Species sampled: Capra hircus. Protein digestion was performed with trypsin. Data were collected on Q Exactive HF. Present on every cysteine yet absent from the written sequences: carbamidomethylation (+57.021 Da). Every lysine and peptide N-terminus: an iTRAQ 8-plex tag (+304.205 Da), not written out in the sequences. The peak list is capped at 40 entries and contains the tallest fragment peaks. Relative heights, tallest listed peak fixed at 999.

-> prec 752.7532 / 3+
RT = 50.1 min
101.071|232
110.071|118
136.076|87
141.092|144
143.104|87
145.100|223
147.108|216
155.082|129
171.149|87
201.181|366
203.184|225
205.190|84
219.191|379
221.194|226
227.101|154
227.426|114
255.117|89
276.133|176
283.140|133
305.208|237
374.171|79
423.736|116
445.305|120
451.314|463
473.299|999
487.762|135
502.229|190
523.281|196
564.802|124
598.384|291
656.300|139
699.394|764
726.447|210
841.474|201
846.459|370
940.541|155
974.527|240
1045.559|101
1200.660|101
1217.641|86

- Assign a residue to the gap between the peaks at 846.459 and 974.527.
  The match is glutamine (Q): gap 128.068, residue mass 128.059.

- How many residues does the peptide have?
  The peptide has 16 residues.

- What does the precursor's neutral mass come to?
  It comes to 2255.238 Da, via (m/z − 1.00728) × 3.

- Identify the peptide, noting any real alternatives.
  PAPEFQATAVVDGAFK [secure]

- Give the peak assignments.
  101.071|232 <immonium Q>
110.071|118 <unassigned>
136.076|87 <unassigned>
141.092|144 <unassigned>
143.104|87 <unassigned>
145.100|223 <unassigned>
147.108|216 <unassigned>
155.082|129 <unassigned>
171.149|87 <unassigned>
201.181|366 <unassigned>
203.184|225 <unassigned>
205.190|84 <unassigned>
219.191|379 <unassigned>
221.194|226 <unassigned>
227.101|154 <PE internal>
227.426|114 <unassigned>
255.117|89 <unassigned>
276.133|176 <FQ internal>
283.140|133 <unassigned>
305.208|237 <unassigned>
374.171|79 <PEF internal>
423.736|116 <unassigned>
445.305|120 <a2>
451.314|463 <y1>
473.299|999 <b2>
487.762|135 <unassigned>
502.229|190 <PEFQ internal>
523.281|196 <unassigned>
564.802|124 <unassigned>
598.384|291 <y2>
656.300|139 <unassigned>
699.394|764 <b4>
726.447|210 <y4>
841.474|201 <y5>
846.459|370 <b5>
940.541|155 <y6>
974.527|240 <b6>
1045.559|101 <b7>
1200.660|101 <unassigned>
1217.641|86 <b9>

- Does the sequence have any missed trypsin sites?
  No site was missed.

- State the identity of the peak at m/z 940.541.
  The ion at m/z 940.541 is y6, corresponding to the last 6 residues (VDGAFK), charge 1+.

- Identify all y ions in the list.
  y1, y2, y4, y5 and y6.